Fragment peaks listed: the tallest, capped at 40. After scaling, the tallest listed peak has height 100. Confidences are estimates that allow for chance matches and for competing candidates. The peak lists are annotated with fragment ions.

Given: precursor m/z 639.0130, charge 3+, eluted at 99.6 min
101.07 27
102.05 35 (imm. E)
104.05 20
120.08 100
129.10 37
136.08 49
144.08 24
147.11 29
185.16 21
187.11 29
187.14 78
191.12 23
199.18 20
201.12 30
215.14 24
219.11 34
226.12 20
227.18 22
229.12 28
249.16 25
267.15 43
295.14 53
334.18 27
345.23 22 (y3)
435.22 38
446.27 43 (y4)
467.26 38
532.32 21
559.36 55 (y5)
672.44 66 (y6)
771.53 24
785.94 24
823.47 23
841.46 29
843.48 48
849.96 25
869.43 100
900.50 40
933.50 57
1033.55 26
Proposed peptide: IC(cam)TVSPIDEEVILTGIR
Estimated probability: 0.90
Calculated mass: 1914.0132 Da
Error: +2.1 ppm
Backbone bonds with an ion: 4 of 16
Precursor neutral mass: 1914.017 Da

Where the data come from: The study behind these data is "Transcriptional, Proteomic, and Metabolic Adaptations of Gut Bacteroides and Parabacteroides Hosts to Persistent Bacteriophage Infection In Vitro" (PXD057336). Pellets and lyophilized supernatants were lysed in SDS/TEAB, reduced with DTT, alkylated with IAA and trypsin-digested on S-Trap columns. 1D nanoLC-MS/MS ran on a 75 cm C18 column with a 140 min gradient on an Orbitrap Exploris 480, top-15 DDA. Proteolysis was carried out with trypsin. Recorded with HCD fragmentation (instrument: Orbitrap Exploris 480).